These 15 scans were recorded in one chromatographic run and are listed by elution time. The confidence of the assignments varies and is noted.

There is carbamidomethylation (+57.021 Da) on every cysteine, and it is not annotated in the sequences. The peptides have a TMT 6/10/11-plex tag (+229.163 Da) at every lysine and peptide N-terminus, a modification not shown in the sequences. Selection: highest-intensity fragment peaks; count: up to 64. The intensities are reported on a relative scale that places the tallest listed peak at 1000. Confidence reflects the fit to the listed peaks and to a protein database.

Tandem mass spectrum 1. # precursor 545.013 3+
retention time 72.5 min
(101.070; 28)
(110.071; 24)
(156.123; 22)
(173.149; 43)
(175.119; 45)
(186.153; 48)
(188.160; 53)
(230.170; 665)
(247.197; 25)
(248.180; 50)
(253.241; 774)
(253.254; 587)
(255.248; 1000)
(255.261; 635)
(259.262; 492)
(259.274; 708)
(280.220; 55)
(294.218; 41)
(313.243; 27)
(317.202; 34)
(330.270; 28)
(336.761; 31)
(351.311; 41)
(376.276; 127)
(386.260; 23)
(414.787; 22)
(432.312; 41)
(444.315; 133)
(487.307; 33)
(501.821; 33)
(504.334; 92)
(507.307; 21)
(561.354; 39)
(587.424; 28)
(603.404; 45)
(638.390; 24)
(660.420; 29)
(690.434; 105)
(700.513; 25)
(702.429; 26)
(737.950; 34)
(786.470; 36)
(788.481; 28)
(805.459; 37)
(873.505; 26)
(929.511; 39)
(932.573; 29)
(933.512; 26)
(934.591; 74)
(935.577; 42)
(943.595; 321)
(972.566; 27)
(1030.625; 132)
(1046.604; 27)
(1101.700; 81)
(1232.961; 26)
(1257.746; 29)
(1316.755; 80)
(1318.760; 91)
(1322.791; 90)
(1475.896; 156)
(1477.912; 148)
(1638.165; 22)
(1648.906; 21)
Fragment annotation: y1 (376.276); y2 (504.334); y3 (603.404); y4 (690.434); y5 (805.459); y6 (933.512); y7 (1046.604); b1 (587.424); b1 2+ (294.218); b2 (700.513); b3 2+ (414.787); b4 (943.595); b5 (1030.625); b7 (1257.746); y2-NH3 (487.307); b5-NH3 2+ (507.307); imm. Q (101.070); tag ion (230.170)
Peptide: KLQDSVQK (prob. 0.90)
Monoisotopic mass: 1632.0179 Da | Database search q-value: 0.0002 | Measured neutral mass: 1632.017 Da

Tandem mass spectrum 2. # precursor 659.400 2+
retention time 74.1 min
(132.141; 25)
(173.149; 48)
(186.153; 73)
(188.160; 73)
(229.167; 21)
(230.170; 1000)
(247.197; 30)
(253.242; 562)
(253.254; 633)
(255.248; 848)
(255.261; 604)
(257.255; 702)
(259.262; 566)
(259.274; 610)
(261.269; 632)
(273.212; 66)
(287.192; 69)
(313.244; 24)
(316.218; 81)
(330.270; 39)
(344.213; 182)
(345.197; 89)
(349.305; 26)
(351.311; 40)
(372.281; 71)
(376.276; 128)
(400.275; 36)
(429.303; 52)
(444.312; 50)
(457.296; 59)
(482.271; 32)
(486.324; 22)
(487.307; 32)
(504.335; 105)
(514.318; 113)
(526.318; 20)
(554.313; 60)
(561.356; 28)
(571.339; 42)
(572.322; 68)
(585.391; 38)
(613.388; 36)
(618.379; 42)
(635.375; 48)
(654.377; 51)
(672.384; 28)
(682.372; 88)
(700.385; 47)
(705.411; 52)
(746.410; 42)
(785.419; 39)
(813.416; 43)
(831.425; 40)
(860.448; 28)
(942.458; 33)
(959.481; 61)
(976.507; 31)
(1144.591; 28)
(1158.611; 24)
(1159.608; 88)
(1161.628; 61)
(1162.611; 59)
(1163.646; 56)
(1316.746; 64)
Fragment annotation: y1 (376.276); y2 (504.335); y3 (561.356); y4 (618.379); y5 (705.411); b1 (287.192); b2 (400.275); b3 (514.318); b4 (613.388); y2-NH3 (487.307); a2 (372.281); a3 (486.324); a4 (585.391); tag ion (230.170)
Peptide: GINVSGGQK (prob. 0.90)
Monoisotopic mass: 1316.7818 Da | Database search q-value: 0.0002 | Measured neutral mass: 1316.785 Da

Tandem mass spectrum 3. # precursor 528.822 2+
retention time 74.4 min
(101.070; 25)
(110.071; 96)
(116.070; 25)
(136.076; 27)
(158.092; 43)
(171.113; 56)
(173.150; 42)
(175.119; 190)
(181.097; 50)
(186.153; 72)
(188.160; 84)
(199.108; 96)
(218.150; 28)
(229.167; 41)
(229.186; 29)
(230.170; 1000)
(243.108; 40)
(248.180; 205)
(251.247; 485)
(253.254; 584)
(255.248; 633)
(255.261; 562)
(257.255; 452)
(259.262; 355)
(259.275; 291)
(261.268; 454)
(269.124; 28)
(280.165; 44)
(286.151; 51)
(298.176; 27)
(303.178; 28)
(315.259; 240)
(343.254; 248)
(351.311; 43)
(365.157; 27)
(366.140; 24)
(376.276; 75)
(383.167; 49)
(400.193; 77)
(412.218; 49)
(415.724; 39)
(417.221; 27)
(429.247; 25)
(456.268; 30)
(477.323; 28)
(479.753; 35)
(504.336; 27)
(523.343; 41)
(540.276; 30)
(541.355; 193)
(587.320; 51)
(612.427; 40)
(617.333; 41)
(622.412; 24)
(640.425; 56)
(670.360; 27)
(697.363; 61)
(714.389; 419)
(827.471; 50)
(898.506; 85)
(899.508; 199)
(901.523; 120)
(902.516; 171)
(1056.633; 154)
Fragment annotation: y1 (175.119); y2 (303.178); y3 (417.221); y5 (617.333); y6 (714.389); b1 (343.254); b3 (541.355); b4 (640.425); y1-NH3 (158.092); y2-NH3 (286.151); y3-NH3 (400.193); y6-NH3 (697.363); b3-H2O (523.343); b4-H2O (622.412); a1 (315.259); a4 (612.427); parent (1056.633); imm. Q (101.070); tag ion (230.170)
Peptide: LPTVNQR (prob. 0.99)
Monoisotopic mass: 1055.6290 Da | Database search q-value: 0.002 | From protein: Mitochondrial import receptor subunit TOM20 (MGAL_10B072711, A0A8B6EPX9) | Measured neutral mass: 1055.629 Da

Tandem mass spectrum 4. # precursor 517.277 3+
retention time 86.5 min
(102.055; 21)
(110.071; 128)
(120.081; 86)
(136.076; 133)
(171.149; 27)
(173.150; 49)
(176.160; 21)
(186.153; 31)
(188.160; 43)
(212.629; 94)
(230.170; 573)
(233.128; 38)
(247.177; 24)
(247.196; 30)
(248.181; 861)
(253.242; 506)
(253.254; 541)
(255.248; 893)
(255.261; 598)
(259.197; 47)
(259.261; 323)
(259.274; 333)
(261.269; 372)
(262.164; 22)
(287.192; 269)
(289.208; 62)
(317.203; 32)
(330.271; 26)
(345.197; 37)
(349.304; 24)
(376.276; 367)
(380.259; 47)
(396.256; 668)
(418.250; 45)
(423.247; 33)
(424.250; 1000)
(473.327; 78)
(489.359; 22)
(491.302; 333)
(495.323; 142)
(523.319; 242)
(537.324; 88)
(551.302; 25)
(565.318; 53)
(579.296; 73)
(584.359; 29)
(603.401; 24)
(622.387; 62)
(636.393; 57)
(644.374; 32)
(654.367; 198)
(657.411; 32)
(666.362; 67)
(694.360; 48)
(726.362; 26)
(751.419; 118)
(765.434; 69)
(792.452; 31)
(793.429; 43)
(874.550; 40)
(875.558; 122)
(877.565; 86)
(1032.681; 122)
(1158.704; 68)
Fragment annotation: y1 (376.276); y2 (523.319); y2 2+ (262.164); y3 (622.387); y4 (751.419); b2 (424.250); b2 2+ (212.629); a2 (396.256); imm. E (102.055); imm. H (110.071); imm. Y (136.076); tag ion (230.170)
Peptide: HGDYPEVM[Oxidation]K (prob. 0.75); else GHDYPEVM[Oxidation]K (prob. 0.05)
The peaks leave doubt about the order of one residue pair.
Measured neutral mass: 1548.809 Da

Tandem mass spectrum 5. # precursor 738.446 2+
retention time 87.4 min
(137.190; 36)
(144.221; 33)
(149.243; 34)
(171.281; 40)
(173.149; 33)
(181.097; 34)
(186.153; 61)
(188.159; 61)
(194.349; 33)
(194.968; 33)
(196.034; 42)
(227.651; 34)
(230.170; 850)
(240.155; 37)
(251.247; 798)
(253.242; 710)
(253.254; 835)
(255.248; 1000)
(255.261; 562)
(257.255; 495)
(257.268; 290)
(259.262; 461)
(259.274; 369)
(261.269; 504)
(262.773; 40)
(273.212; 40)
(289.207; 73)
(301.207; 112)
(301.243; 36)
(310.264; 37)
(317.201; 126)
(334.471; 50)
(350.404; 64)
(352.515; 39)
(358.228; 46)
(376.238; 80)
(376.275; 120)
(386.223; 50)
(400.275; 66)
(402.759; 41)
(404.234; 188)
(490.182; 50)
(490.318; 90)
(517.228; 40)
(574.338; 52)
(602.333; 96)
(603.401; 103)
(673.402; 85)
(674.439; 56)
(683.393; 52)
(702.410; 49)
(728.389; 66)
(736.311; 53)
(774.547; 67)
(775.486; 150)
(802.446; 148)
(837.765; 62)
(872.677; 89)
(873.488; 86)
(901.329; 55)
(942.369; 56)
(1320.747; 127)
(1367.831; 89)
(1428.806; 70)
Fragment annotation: y1 (376.275); y2 (490.318); y3 (603.401); y4 (674.439); y5 (775.486); b1 (317.201); b2 (404.234); b4 (602.333); b6 (802.446); b7 (873.488); b2-H2O (386.223); b5-H2O (683.393); a1 (289.207); a2 (376.238); a4 (574.338); tag ion (230.170)
Peptide: SSPTVTALNK (prob. 0.90)
Monoisotopic mass: 1474.8761 Da | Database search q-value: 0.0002 | From protein: Cytosolic Fe-S cluster assembly factor NUBP2 homolog (MGAL_10B049070, A0A8B6G1H5) | Measured neutral mass: 1474.877 Da

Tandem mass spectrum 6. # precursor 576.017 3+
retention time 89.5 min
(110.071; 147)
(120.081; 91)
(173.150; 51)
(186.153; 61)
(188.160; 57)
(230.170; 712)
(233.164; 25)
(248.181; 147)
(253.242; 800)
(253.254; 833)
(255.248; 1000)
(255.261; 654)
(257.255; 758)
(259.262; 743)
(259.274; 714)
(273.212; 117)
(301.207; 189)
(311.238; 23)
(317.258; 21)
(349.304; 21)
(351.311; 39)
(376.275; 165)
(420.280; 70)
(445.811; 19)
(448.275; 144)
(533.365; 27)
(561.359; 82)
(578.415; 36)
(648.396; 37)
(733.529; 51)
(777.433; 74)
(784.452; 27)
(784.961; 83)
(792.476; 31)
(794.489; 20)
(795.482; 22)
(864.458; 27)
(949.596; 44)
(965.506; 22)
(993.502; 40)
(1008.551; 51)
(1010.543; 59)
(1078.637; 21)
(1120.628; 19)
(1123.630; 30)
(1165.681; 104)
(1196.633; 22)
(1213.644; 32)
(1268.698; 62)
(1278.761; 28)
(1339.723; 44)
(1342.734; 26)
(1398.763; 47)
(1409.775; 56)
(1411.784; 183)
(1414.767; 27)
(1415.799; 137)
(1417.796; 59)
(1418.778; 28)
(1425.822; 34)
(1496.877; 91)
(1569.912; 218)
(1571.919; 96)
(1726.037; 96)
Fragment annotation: y1 (376.275); y2 (733.529); y4 (949.596); y5 (1078.637); y6 (1165.681); y7 (1278.761); y8 (1425.822); b1 (301.207); b2 (448.275); b3 (561.359); b4 (648.396); b5 (777.433); b6 (864.458); b7 (993.502); a1 (273.212); a2 (420.280); a3 (533.365); a7 (965.506); parent (1726.037); imm. F (120.081); tag ion (230.170)
Peptide: AFLSESEKK (prob. 0.90)
Monoisotopic mass: 1725.0281 Da | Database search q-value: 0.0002 | From protein: Transmembrane protein 143 (MGAL_10B009482, A0A8B6FQ82) | Measured neutral mass: 1725.029 Da

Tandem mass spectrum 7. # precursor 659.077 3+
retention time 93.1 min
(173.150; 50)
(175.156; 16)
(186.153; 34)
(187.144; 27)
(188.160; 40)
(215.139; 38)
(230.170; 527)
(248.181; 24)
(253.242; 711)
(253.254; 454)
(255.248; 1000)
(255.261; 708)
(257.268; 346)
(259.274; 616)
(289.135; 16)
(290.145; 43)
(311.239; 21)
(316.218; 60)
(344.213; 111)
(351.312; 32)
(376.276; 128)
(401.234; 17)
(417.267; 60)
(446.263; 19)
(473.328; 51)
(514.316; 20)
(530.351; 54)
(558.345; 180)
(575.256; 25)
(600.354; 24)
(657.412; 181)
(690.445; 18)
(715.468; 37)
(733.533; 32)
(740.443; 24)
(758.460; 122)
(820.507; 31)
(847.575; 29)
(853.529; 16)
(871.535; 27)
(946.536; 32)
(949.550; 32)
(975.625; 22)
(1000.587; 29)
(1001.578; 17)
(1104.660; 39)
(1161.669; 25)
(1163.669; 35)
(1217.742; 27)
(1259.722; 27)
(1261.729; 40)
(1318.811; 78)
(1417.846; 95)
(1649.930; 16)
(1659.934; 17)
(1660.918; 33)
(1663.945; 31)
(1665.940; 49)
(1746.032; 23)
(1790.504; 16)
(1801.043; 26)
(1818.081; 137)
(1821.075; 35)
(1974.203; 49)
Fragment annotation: y1 (376.276); y2 (733.533); y3 (847.575); y7 (1318.811); b1 (344.213); b3 (558.345); b4 (657.412); b5 (758.460); b7 (1000.587); b5-H2O (740.443); b6-H2O (853.529); a1 (316.218); a2 (417.267); a3 (530.351); tag ion (230.170)
Peptide: NTIVTLEQNKK (prob. 0.99)
Monoisotopic mass: 1974.2082 Da | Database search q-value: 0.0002 | From protein: Enoyl-CoA delta isomerase 1, mitochondrial (MGAL_10B027626, A0A8B6DKX6) | Measured neutral mass: 1974.209 Da

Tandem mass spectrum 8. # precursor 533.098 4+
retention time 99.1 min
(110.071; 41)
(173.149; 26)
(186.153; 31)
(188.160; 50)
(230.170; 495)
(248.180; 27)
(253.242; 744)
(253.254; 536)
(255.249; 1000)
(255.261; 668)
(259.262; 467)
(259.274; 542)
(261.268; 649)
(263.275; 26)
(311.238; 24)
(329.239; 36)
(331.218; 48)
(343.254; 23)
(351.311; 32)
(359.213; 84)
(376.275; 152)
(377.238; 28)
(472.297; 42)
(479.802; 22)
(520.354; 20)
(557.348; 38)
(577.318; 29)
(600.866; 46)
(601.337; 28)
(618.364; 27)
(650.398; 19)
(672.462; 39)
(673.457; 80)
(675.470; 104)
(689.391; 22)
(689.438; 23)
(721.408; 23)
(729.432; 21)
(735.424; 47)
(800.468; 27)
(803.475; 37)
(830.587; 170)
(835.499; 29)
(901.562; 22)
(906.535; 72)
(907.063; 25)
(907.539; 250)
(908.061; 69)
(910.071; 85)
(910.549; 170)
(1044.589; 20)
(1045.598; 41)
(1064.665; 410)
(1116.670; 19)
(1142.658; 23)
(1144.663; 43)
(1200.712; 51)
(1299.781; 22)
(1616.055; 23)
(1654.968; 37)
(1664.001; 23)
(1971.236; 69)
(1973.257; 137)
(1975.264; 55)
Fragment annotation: y1 (376.275); y3 (830.587); b1 (359.213); b2 (472.297); b3 (601.337); b4 2+ (479.802); b6 (1200.712); b6 2+ (600.866); b7 (1299.781); b7 2+ (650.398); a1 (331.218); tag ion (230.170)
Peptide: ELEKLEVPKK (prob. 0.90)
Monoisotopic mass: 2128.3643 Da | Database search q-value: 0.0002 | From protein: HMG box domain-containing protein (MGAL_10B092212A, A0A8B6GU25) | Measured neutral mass: 2128.363 Da

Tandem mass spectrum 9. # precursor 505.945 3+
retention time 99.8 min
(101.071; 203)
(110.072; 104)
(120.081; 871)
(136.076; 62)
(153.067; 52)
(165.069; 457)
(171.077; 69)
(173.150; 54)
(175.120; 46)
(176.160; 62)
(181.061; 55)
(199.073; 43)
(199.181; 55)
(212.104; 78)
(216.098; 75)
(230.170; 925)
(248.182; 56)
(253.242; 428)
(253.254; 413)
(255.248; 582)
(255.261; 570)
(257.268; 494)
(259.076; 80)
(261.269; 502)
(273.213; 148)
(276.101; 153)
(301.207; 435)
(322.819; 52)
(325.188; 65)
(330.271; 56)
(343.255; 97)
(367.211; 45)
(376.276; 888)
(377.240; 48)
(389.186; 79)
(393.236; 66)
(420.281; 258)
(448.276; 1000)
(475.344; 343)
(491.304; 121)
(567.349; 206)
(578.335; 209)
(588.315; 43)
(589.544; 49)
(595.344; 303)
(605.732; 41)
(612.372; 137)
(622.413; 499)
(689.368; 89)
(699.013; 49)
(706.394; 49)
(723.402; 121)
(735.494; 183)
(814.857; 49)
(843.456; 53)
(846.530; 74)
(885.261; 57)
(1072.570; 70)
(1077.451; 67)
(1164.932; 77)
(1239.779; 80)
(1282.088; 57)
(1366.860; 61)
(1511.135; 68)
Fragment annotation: y1 (376.276); y2 (491.304); y3 (578.335); y4 (706.394); b1 (301.207); b2 (448.276); b3 (595.344); b4 (723.402); y4-NH3 (689.368); a1 (273.213); a2 (420.281); a3 (567.349); imm. Q (101.071); imm. F (120.081); tag ion (230.170)
Peptide: AFFQSQSDK (prob. 0.99)
Monoisotopic mass: 1514.8135 Da | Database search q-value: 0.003 | From protein: Vitellogenic carboxypeptidase-like protein (MGAL_10B061848, A0A8B6DLG6) | Measured neutral mass: 1514.813 Da

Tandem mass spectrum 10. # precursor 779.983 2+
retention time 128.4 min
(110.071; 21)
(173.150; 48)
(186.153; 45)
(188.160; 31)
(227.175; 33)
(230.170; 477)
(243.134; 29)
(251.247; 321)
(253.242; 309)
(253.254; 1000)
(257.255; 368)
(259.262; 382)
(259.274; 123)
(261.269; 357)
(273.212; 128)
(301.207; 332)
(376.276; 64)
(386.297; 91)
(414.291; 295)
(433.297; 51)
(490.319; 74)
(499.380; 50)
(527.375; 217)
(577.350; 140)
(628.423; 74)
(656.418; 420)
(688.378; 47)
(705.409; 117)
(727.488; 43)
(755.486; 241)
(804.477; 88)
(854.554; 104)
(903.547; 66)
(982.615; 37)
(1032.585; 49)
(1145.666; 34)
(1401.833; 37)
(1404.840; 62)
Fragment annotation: y1 (376.276); y2 (433.297); y3 (490.319); y4 (577.350); y5 (705.409); y6 (804.477); y7 (903.547); y8 (1032.585); y9 (1145.666); b1 (301.207); b2 (414.291); b3 (527.375); b4 (656.418); b5 (755.486); b6 (854.554); b7 (982.615); y5-NH3 (688.378); a1 (273.212); a2 (386.297); a3 (499.380); a4 (628.423); a5 (727.488); int. LL (227.175); int. LE (243.134); tag ion (230.170)
Peptide: ALLEVVQSGGK (prob. 0.99)
Monoisotopic mass: 1557.9496 Da | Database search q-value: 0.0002 | From protein: Proteasome subunit alpha type (MGAL_10B051070, A0A8B6HUT7) | Measured neutral mass: 1557.951 Da

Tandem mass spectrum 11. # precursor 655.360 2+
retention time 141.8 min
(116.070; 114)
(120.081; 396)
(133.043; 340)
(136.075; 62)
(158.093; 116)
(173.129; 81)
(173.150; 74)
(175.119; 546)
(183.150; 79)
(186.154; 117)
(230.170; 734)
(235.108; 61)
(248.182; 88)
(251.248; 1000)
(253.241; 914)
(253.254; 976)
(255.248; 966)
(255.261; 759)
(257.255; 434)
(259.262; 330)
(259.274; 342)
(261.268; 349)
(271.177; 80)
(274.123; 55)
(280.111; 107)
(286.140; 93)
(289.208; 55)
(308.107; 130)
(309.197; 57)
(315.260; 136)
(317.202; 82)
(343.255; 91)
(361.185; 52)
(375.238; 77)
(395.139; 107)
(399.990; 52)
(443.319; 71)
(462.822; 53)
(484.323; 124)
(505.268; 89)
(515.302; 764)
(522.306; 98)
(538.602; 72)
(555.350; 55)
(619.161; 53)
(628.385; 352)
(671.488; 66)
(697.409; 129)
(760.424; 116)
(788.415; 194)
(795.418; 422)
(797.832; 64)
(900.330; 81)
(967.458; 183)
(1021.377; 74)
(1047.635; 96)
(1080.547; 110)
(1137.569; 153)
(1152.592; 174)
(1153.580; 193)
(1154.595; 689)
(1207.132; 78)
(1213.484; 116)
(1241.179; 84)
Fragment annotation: y1 (175.119); y3 (375.238); y4 (522.306); y6 (795.418); y8 (967.458); b1 (343.255); b3 (515.302); b4 (628.385); b5 (788.415); y1-NH3 (158.093); y2-NH3 (271.177); y4-NH3 (505.268); a1 (315.260); a5 (760.424); int. GDI (286.140); int. CFS (395.139); imm. F (120.081); imm. C(cam) (133.043); tag ion (230.170)
Peptide: LGDICFSLR (prob. 0.99)
Monoisotopic mass: 1308.7063 Da | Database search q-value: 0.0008 | From protein: Synaptotagmin-1 (MGAL_10B034808, A0A8B6EYT5) | Measured neutral mass: 1308.705 Da

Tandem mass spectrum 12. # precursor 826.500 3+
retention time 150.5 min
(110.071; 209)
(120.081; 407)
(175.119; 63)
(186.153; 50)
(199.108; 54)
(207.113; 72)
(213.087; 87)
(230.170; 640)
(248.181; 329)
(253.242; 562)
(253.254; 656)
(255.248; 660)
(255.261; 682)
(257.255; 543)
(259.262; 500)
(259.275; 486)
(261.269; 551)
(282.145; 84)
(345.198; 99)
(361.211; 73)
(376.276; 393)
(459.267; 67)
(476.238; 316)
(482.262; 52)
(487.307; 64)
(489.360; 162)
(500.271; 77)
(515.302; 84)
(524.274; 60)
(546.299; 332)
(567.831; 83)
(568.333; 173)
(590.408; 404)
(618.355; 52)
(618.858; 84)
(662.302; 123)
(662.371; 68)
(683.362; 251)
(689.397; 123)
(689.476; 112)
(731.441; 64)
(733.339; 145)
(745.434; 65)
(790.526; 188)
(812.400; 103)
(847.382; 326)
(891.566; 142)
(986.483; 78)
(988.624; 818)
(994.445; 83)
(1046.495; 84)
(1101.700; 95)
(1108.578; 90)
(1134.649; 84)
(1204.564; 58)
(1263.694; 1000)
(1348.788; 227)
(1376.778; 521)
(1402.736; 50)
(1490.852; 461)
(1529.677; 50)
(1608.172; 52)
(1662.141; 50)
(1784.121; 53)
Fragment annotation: y1 (376.276); y2 (489.360); y3 (590.408); y4 (689.476); y5 (790.526); y6 (891.566); y7 (988.624); y8 (1101.700); b1 (345.198); b3 (515.302); b4 (662.371); b6 (1134.649); b6 2+ (567.831); b7 (1263.694); b8 (1376.778); b9 2+ (745.434); a3 (487.307); a8 (1348.788); int. PTTVT (500.271); imm. F (120.081); tag ion (230.170)
Peptide: DGLFKDEIIPTTVTIK (prob. 0.99)
Monoisotopic mass: 2476.4761 Da | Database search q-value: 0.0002 | Measured neutral mass: 2476.478 Da

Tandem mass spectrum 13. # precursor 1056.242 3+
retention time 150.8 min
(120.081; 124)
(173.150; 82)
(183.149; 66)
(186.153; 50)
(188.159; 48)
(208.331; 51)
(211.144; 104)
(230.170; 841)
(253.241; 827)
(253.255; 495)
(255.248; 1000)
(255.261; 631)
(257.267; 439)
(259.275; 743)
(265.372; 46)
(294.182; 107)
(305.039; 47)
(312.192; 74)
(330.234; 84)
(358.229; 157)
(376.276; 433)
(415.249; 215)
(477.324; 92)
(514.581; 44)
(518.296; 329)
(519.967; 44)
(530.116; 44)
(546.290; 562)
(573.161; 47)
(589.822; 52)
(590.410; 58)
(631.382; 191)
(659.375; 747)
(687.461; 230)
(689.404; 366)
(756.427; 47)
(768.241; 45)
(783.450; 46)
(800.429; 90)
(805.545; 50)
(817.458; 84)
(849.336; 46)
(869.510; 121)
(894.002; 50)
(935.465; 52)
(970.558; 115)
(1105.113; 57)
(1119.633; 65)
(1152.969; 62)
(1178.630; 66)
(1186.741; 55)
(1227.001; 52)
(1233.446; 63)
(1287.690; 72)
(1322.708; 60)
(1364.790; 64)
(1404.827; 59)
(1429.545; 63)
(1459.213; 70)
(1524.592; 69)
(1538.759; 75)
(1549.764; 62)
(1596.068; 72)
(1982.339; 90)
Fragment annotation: y1 (376.276); y4 (689.404); y5 (817.458); y9 2+ (783.450); b1 (358.229); b2 (415.249); b3 (546.290); b4 (659.375); b5 (756.427); b6 (869.510); b7 (970.558); y5-NH3 (800.429); a1 (330.234); a3 (518.296); a4 (631.382); int. PLT-H2O (294.182); int. PLT (312.192); int. PSDYDK (935.465); imm. F (120.081); tag ion (230.170)
Peptide: QGMLPLTFANPSDYDKIQPTDK (prob. 0.99)
Monoisotopic mass: 3165.6989 Da | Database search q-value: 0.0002 | From protein: Aconitate hydratase, mitochondrial (MGAL_10B008954, A0A8B6CGZ3) | Measured neutral mass: 3165.704 Da

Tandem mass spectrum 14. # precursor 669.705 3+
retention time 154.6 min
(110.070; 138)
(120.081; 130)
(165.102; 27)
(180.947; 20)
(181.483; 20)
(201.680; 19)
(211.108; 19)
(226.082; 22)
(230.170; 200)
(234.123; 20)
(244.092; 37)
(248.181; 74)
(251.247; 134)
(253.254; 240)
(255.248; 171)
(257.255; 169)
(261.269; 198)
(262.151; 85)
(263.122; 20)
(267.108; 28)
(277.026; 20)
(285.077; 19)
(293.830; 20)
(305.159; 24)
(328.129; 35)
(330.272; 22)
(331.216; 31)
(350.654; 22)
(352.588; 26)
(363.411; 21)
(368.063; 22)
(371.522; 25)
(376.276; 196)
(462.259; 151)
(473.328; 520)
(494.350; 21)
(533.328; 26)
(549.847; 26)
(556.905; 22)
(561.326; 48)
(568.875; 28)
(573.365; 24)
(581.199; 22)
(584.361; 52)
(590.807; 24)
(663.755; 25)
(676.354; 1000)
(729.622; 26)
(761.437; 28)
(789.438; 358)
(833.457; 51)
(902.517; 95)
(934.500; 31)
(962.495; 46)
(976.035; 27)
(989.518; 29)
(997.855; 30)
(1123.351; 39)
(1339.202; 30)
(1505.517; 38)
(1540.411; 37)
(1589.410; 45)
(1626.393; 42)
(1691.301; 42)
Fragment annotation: y1 (376.276); y2 (473.328); b1 (331.216); b2 (462.259); b3 (561.326); b4 (676.354); b5 (789.438); b6 (902.517); y3-NH3 (584.361); a3 (533.328); a5 (761.437); int. NE-H2O (226.082); int. NE (244.092); imm. F (120.081); tag ion (230.170)
Peptide: TMVDILNENFQPK (prob. 0.99)
Monoisotopic mass: 2006.0912 Da | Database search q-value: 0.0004 | Measured neutral mass: 2006.093 Da

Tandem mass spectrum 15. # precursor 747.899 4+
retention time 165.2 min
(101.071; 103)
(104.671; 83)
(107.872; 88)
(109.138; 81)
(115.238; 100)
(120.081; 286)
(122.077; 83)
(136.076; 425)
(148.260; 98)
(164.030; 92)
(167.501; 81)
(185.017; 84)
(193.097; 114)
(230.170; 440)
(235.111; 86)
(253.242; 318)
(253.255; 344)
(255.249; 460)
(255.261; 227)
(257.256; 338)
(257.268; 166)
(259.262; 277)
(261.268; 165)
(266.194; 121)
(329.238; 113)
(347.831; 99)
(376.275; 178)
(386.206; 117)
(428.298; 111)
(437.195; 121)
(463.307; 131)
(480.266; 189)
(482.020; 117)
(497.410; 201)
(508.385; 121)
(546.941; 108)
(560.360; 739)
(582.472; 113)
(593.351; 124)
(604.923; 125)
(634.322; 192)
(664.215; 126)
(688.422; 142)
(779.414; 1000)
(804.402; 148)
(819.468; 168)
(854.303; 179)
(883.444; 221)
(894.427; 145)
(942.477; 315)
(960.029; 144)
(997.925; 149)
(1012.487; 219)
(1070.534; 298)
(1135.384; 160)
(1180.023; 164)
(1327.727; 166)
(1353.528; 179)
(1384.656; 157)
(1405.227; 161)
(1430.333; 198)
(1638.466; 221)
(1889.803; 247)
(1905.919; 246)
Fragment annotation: y1 (376.275); y2 (463.307); y3 (560.360); y5 (688.422); y18 2+ (960.029); b2 (480.266); b3 (593.351); b5 (779.414); b6 (942.477); b7 (1070.534); imm. Q (101.071); imm. F (120.081); imm. Y (136.076); tag ion (230.170)
Peptide: SYIEGYQASQADAVVFAGLTGAPSK (prob. 0.90)
Monoisotopic mass: 2987.5646 Da | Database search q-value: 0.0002 | From protein: Elongation factor 1-beta (MGAL_10B089654, A0A8B6H785) | Measured neutral mass: 2987.567 Da

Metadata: Species: Mytilus galloprovincialis. The study tests how two cryoprotectants, dimethyl sulfoxide and ethylene glycol, affect Mediterranean mussel oocytes, either alone with flash freezing or followed by monitored slow freezing, against seawater controls. Oocytes from four females were split into five treatments. The 20 samples were TMT-labelled and pooled, so each run holds a mix of conditions. Recorded for this sample: material: oocytes; multiplexed conditions: seawater control, DMSO 1.5 M, ethylene glycol 1.5 M, each cryoprotectant with flash freezing or monitored slow freezing; fraction: 6. Enzyme: trypsin. The mass spectrometer was LTQ Orbitrap Elite.